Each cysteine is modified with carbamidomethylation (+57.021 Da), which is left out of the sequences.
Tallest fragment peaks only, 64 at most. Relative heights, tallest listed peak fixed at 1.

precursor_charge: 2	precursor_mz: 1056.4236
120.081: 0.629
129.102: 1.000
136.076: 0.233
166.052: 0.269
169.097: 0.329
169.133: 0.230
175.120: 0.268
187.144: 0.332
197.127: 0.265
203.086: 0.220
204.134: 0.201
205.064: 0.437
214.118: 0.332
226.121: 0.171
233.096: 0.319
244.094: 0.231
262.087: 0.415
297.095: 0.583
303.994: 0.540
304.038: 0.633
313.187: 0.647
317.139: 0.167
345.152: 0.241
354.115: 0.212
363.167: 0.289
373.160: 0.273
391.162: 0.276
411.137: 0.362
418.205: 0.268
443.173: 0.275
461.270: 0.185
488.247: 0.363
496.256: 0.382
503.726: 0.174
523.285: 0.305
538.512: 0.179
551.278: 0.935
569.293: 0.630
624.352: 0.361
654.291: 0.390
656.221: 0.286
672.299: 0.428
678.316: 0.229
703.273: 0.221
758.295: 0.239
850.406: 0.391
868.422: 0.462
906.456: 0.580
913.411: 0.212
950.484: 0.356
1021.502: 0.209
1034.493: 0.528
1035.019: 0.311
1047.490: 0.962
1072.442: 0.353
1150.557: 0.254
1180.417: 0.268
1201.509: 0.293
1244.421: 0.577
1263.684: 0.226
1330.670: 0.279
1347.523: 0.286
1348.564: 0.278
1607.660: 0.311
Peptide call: EDKPVPAMPDMGGMGGMGGMM[+15.9949]
Assignment confidence: fairly confident, 85%
Other candidates: other - doubtful, 15%
Molecular formula: C84H138N22O29S6; Theoretical neutral mass: 2110.8324 Da; Mass error: +0.1 ppm; Explained intensity: 26%; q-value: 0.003; From protein: Chaperonin GroEL (groEL, A0AAI8QI73); Protein positions: 527-547; Protein's organism: Helicobacter cinaedi; Observed mass: 2110.833 Da; Order taken from the database: E1-V5, P6-M8, P9-M14, G15-M17
Peaks accounted for:
120.081: 0.629 (unassigned)
129.102: 1.000 (unassigned)
136.076: 0.233 (unassigned)
166.052: 0.269 (y1)
169.097: 0.329 (unassigned)
169.133: 0.230 (unassigned)
175.120: 0.268 (unassigned)
187.144: 0.332 (unassigned)
197.127: 0.265 (unassigned)
203.086: 0.220 (unassigned)
204.134: 0.201 (unassigned)
205.064: 0.437 (unassigned)
214.118: 0.332 (unassigned)
226.121: 0.171 (unassigned)
233.096: 0.319 (y2-CH4SO)
244.094: 0.231 (unassigned)
262.087: 0.415 (unassigned)
297.095: 0.583 (y2)
303.994: 0.540 (unassigned)
304.038: 0.633 (unassigned)
313.187: 0.647 (unassigned)
317.139: 0.167 (unassigned)
345.152: 0.241 (unassigned)
354.115: 0.212 (y3)
363.167: 0.289 (unassigned)
373.160: 0.273 (unassigned)
391.162: 0.276 (unassigned)
411.137: 0.362 (y4)
418.205: 0.268 (unassigned)
443.173: 0.275 (unassigned)
461.270: 0.185 (unassigned)
488.247: 0.363 (unassigned)
496.256: 0.382 (int PVPAM)
503.726: 0.174 (unassigned)
523.285: 0.305 (unassigned)
538.512: 0.179 (unassigned)
551.278: 0.935 (b5-H2O)
569.293: 0.630 (b5)
624.352: 0.361 (unassigned)
654.291: 0.390 (b13-H2O++)
656.221: 0.286 (y7)
672.299: 0.428 (unassigned)
678.316: 0.229 (unassigned)
703.273: 0.221 (unassigned)
758.295: 0.239 (unassigned)
850.406: 0.391 (b8-H2O)
868.422: 0.462 (b8)
906.456: 0.580 (unassigned)
913.411: 0.212 (unassigned)
950.484: 0.356 (unassigned)
1021.502: 0.209 (unassigned)
1034.493: 0.528 (unassigned)
1035.019: 0.311 (unassigned)
1047.490: 0.962 (unassigned)
1072.442: 0.353 (unassigned)
1150.557: 0.254 (unassigned)
1180.417: 0.268 (y13-CH4SO)
1201.509: 0.293 (unassigned)
1244.421: 0.577 (y13)
1263.684: 0.226 (unassigned)
1330.670: 0.279 (unassigned)
1347.523: 0.286 (unassigned)
1348.564: 0.278 (unassigned)
1607.660: 0.311 (unassigned)

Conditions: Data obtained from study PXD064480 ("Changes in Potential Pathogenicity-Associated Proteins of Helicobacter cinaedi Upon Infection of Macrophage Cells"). Species sampled: Helicobacter cinaedi CCUG 18818 = ATCC BAA-847. Bacterial cells lysed in SDS/urea, reduced with DTT, alkylated with iodoacetamide, trypsin digested, StageTip desalted; nanoLC on 50 cm C18 column, Q Exactive HF-X DDA top-15 HCD; Mascot and X! Tandem search. Recorded for this sample: strain: ATCC BAA-847. Proteins were proteolysed with trypsin.